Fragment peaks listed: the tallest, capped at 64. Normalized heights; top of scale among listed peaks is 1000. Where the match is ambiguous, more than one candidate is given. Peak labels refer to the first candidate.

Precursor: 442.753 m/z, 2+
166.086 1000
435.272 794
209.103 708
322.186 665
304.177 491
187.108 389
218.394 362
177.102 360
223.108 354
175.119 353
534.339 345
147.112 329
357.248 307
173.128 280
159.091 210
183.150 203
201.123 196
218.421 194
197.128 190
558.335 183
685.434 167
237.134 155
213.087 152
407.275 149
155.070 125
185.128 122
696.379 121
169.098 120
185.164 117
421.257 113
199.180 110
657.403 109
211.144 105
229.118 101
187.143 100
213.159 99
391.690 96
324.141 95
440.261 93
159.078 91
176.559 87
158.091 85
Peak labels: 166.09: y1 +F, 223.11: y2 +G, 209.10: b2 +HA, 322.19: b3 +L, 435.27: b4 +I, 534.34: b5 +V, 304.18: b3-H2O, 407.28: a4, 185.13: internal AL, 185.16: internal IV-CO, 213.16: internal IV
Peptide: HALIVQGF (99%)
Modified residues: none
Chemical formula: C42H65N11O10
Theoretical neutral mass: 883.4916 Da
Explained intensity: 46%
Bonds covered: 6 of 7
Protein match: General transcription factor 3C polypeptide 3 (GTF3C3, Q9Y5Q9)
Organism: Homo sapiens
Neutral mass: 883.491 Da
Specificity: one end was not made by the enzyme

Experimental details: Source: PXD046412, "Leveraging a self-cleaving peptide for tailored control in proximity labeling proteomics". The origin of the sample is Homo sapiens. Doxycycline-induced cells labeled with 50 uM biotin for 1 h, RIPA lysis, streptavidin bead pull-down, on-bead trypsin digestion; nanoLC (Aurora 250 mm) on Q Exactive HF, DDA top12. Conditions of this sample: material: cells; extract: streptavidin pull-down of biotinylated proteins. The protein sample was treated with trypsin for digestion. Acquisition was done on Q Exactive HF. Peaks come from MaxQuant's processed lists, in which most multiply charged fragments are given as 1+.